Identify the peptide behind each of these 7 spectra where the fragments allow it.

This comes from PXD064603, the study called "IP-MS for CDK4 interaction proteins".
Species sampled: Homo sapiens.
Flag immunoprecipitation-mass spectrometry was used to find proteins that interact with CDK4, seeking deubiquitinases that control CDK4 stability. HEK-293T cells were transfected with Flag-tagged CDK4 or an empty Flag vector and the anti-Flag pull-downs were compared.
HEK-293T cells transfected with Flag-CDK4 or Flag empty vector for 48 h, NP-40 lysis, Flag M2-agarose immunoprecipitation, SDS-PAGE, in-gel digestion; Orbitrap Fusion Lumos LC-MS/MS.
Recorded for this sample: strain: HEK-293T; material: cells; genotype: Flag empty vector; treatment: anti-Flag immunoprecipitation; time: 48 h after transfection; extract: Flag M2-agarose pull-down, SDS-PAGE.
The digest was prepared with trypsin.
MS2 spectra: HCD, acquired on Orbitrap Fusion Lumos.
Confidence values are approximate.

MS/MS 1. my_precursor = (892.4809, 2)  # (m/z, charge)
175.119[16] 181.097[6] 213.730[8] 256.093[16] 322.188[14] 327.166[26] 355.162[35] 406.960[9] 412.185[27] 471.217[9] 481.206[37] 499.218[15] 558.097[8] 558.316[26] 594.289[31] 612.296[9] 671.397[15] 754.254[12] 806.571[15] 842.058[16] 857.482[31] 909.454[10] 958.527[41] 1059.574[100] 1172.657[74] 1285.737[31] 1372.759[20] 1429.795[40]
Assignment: TN(-nh3)GVGSLITTWIHVFR
Estimated confidence: 70%
Other contenders: none in contention
Peak labels: 175.119 y1; 322.188 y2; 558.316 y4; 671.397 y5; 857.482 y6; 958.527 y7; 1059.574 y8; 1172.657 y9; 1285.737 y10; 1429.795 y12; 256.093 b3; 355.162 b4; 412.185 b5; 499.218 b6; 612.296 b7; 481.206 b6-H2O; 594.289 b7-H2O; 327.166 a4; 471.217 a6

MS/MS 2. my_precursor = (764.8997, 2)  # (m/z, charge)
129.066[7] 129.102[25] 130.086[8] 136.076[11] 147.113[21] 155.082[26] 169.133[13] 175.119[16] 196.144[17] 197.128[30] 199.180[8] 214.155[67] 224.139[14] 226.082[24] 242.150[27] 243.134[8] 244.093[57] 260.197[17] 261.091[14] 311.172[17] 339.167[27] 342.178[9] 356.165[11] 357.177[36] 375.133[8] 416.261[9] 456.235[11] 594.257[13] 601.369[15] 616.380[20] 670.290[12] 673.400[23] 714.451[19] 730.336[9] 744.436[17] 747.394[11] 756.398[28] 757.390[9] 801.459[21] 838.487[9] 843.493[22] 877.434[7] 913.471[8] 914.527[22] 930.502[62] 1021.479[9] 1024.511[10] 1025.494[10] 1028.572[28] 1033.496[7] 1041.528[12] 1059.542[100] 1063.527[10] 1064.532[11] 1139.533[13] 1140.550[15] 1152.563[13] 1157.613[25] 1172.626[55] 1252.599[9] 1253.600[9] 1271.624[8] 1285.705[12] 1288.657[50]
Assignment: no peptide assigned

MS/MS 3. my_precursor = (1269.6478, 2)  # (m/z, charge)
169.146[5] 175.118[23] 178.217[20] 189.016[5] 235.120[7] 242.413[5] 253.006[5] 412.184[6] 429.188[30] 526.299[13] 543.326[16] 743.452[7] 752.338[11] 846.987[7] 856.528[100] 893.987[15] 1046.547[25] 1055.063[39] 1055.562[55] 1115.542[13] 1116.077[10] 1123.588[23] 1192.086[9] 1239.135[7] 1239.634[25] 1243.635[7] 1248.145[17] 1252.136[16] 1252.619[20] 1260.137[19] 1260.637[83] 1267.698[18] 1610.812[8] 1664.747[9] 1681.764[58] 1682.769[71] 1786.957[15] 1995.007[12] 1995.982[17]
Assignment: YQHPPEYGAARPAQDISLPLSAR at M+1
Estimated confidence: 90%
Other contenders: none in contention
Peak labels: 175.118 y1; 543.326 y5; 743.452 y7; 856.528 y8; 1267.698 y12; 1055.063 y20++; 1123.588 y21++; 429.188 b3; 752.338 b6; 1681.764 b15; 1995.007 b18; 526.299 y5-NH3; 1046.547 y20-NH3++; 1664.747 b15-NH3; 1260.137 precursor-H2O++; 1260.637 precursor-NH3++; 235.120 int HP; 412.184 int PAQD; 1055.562 y20++ isotope; 1682.769 b15 isotope

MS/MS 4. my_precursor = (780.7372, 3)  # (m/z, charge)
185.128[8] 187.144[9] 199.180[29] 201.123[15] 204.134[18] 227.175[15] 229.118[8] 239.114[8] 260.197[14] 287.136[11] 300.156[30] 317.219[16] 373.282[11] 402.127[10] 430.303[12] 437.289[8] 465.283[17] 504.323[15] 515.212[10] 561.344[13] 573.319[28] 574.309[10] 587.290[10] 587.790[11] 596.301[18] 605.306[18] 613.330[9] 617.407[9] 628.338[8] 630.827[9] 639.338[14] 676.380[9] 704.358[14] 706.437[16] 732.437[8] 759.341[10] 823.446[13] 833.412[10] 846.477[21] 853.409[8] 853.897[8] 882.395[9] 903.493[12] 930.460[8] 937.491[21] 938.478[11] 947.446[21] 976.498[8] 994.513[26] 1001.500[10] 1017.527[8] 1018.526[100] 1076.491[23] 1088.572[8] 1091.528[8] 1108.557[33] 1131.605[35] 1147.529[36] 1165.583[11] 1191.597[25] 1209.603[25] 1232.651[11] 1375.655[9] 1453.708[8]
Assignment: IITHPNFNGNTLD(cam)NDIMLIK
Estimated confidence: 70%
Other contenders: none in contention
Peak labels: 260.197 y2; 373.282 y3; 187.144 y3++; 504.323 y4; 617.407 y5; 732.437 y6; 846.477 y7; 1018.526 y8; 1131.605 y9; 1232.651 y10; 938.478 y16++; 227.175 b2; 465.283 b4; 676.380 b6; 823.446 b7; 937.491 b8; 994.513 b9; 1108.557 b10; 1209.603 b11; 605.306 b11++; 1001.500 y8-NH3; 976.498 b9-H2O; 1091.528 b10-NH3; 1191.597 b11-H2O; 596.301 b11-H2O++; 853.409 b15-H2O++; 853.897 b15-NH3++; 199.180 a2; 437.289 a4; 201.123 int DI-CO; 229.118 int DI; 239.114 int TH; 402.127 int D(cam)ND; 515.212 int LD(cam)ND

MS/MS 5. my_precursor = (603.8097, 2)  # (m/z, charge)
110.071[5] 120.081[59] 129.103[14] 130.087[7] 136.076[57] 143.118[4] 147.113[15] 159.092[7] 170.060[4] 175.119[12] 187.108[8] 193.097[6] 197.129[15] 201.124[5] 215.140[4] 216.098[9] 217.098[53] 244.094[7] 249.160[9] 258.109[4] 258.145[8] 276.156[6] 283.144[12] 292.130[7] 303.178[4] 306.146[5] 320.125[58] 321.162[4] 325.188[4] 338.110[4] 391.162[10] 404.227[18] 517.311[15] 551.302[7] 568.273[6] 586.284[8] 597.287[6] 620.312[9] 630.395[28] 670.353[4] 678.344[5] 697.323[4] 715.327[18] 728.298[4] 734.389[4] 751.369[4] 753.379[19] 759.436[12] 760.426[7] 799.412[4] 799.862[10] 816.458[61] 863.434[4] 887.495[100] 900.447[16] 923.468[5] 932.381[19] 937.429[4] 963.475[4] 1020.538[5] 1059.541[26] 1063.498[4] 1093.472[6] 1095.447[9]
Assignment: FD(cam)AGELITQR
Estimated confidence: 85%
Other contenders: none in contention
Peak labels: 175.119 y1; 303.178 y2; 404.227 y3; 517.311 y4; 630.395 y5; 759.436 y6; 816.458 y7; 887.495 y8; 1059.541 y9; 320.125 b2; 391.162 b3; 292.130 a2; 197.129 int IT-H2O; 215.140 int IT; 216.098 int D(cam)A-CO; 244.094 int D(cam)A; 258.109 int AGE; 120.081 imm(F)

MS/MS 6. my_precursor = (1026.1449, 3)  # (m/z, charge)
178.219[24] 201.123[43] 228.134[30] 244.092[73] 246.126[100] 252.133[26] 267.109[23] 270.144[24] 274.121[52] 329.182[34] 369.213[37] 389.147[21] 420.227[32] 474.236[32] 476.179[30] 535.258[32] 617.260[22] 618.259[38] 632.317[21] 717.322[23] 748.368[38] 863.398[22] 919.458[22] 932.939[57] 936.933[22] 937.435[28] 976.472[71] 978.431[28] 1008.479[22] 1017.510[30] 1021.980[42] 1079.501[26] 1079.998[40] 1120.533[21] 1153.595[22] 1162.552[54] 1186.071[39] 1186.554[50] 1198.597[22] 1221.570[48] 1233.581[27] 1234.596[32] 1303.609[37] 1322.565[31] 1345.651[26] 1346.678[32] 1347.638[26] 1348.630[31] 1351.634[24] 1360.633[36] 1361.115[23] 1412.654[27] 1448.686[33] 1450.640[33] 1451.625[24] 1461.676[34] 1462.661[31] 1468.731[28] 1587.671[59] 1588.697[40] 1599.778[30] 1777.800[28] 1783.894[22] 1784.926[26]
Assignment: C(cam)IVDEAMLTGESVPQM(ox)KEPIEDLSPDR at M+1
Estimated confidence: 20%
Other contenders: VSPSSTEADGELYVFNTPSGTSSVETQMR - 15%; C(cam)IVDEAMLTGESVPQMKEP(ox)IEDLSPDR at M+1 - 10%
Peak labels for the leading candidate: 474.236 y4; 1021.980 y18++; 274.121 b2; 617.260 b5; 1777.800 b16; 1120.533 y20-NH3++; 1186.071 y21-NH3++; 1221.570 y22-NH3++; 246.126 a2; 618.259 b5 isotope

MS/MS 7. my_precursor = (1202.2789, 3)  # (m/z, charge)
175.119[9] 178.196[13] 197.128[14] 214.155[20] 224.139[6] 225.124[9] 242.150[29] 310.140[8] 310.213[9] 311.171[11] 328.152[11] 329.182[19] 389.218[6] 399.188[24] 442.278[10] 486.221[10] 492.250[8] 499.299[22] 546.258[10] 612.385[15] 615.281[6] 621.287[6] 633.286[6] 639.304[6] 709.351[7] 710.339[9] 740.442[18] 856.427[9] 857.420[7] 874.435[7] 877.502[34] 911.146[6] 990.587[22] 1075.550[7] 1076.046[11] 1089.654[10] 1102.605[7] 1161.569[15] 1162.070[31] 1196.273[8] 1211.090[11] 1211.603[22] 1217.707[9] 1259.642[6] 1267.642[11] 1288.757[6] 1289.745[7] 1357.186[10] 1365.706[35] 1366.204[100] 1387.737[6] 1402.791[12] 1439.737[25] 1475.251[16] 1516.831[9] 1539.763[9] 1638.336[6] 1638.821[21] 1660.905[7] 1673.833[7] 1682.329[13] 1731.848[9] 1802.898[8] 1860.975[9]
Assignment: QLSPTEAFPVLVGDM(ox)DNSGS(fo)LNAQVIHQLGPGLR
Estimated confidence: 45%
Other contenders: QLSPTEAFPVLVGDM(ox)DNS(fo)GSLNAQVIHQLGPGLR - 40%
Positional isomers that this scan does not fully resolve.
Peak labels for the leading candidate: 175.119 y1; 442.278 y4; 499.299 y5; 612.385 y6; 740.442 y7; 877.502 y8; 990.587 y9; 1089.654 y10; 1217.707 y11; 1288.757 y12; 1402.791 y13; 1076.046 y20++; 1162.070 y22++; 1211.603 y23++; 1366.204 y26++; 1439.737 y27++; 1475.251 y28++; 1539.763 y29++; 1638.821 y31++; 1682.329 y32++; 242.150 b2; 329.182 b3; 874.435 b8; 1357.186 y26-H2O++; 1673.833 y32-NH3++; 224.139 b2-H2O; 225.124 b2-NH3; 311.171 b3-H2O; 639.304 b6-NH3; 709.351 b7-H2O; 710.339 b7-NH3; 856.427 b8-H2O; 214.155 a2; 1196.273 precursor-H2O+++; 1802.898 precursor++; 197.128 int PV; 310.140 int PTE-H2O; 310.213 int PVL; 328.152 int PTE; 399.188 int PTEA; 546.258 int PTEAF